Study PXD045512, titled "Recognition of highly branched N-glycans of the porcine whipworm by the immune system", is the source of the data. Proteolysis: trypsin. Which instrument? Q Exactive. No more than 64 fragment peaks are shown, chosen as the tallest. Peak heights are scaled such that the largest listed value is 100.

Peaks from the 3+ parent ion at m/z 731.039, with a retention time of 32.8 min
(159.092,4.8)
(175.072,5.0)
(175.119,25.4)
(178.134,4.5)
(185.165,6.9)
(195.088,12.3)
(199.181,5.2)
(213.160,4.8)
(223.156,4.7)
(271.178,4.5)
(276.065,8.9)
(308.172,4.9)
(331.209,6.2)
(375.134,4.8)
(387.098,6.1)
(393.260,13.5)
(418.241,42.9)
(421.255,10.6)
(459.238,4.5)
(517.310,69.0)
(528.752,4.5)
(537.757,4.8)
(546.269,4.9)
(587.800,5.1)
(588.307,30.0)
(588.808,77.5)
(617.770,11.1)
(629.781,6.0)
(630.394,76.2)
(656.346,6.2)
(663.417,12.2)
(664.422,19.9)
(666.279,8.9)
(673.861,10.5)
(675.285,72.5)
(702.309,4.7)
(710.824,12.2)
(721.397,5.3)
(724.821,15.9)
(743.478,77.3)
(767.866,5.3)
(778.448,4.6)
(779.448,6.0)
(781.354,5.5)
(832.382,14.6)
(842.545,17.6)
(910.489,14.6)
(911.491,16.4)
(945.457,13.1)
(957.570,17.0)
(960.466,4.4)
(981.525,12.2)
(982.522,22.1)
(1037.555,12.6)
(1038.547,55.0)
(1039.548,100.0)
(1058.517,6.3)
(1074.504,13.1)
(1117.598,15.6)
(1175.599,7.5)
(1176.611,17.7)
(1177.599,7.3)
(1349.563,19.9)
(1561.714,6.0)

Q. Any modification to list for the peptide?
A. Yes, list carbamidomethylation on C10.

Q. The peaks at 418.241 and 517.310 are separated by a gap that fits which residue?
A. gap=99.069; residue=valine (V); residue mass=99.068

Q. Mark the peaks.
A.
- y1 +R, 175.119
- y3 +VG, 331.209
- y4 +S, 418.241
- y5 +V, 517.310
- y6 +L, 630.394
- y7 +L, 743.478
- y8 +V, 842.545
- y9 +D, 957.570
- y10 +C[+57.0215], 1117.598
- y18++, 1038.547
- b7, 832.382
- b8 +L, 945.457
- b9 +E, 1074.504
- b9++, 537.757
- b10++ +C[+57.0215], 617.770
- b11 +D, 1349.563
- b11++, 675.285
- b12++ +V, 724.821
- b13 +L, 1561.714
- b13++, 781.354
- b9-H2O++, 528.752
- b11-H2O++, 666.279
- a2, 175.072
- int(VL-CO), 185.165
- int(VL), 213.160
- int(C[+57.0215]D), 276.065
- int(C[+57.0215]DV), 375.134

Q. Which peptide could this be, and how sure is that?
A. DSSKREELEC[+57.0215]DVLLVSVGR, firm, 99%